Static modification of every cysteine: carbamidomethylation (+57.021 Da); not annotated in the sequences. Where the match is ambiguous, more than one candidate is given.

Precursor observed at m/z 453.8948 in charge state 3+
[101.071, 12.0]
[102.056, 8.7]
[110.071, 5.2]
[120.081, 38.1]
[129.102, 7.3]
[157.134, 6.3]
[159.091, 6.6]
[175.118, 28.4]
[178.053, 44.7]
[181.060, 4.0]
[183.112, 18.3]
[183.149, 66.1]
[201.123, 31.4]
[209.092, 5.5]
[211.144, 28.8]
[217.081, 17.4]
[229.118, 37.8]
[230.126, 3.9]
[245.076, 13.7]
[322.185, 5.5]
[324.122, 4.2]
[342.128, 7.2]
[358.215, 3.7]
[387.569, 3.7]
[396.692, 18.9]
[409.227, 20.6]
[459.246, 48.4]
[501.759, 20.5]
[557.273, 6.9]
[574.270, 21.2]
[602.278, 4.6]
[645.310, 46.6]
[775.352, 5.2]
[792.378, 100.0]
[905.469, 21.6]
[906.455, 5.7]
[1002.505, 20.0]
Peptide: LDEPIFADHFR
Reliability: 99%
Next best: n/a
Theoretical neutral mass: 1358.6619 Da; Precursor mass error: +0.5 ppm; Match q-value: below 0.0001; From protein: 5-methyltetrahydropteroyltriglutamate-homocysteine S-methyltransferase (RAM_01990, A0A9R0NQR9); Residues: 113-123; Protein's organism: Amycolatopsis mediterranei; Measured neutral mass: 1358.663 Da
Fragment assignments:
[101.071, 12.0] "?"
[102.056, 8.7] "Imm-E"
[110.071, 5.2] "Imm-H"
[120.081, 38.1] "Imm-F"
[129.102, 7.3] "?"
[157.134, 6.3] "?"
[159.091, 6.6] "?"
[175.118, 28.4] "y1"
[178.053, 44.7] "?"
[181.060, 4.0] "?"
[183.112, 18.3] "?"
[183.149, 66.1] "int PI-CO"
[201.123, 31.4] "a2"
[209.092, 5.5] "?"
[211.144, 28.8] "int PI"
[217.081, 17.4] "int DE-CO"
[229.118, 37.8] "b2"
[230.126, 3.9] "y3^2"
[245.076, 13.7] "int DE"
[322.185, 5.5] "y2"
[324.122, 4.2] "?"
[342.128, 7.2] "int DEP"
[358.215, 3.7] "?"
[387.569, 3.7] "?"
[396.692, 18.9] "y6^2"
[409.227, 20.6] "?"
[459.246, 48.4] "y3"
[501.759, 20.5] "y8^2"
[557.273, 6.9] "y9-H2O^2"
[574.270, 21.2] "y4"
[602.278, 4.6] "?"
[645.310, 46.6] "y5"
[775.352, 5.2] "y6-NH3"
[792.378, 100.0] "y6"
[905.469, 21.6] "y7"
[906.455, 5.7] "?"
[1002.505, 20.0] "y8"

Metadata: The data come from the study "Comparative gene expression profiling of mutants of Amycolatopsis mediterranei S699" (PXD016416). Organism: Amycolatopsis mediterranei S699. Sample conditions: material: cells. Digestion was done with trypsin. Instrument used: Q Exactive.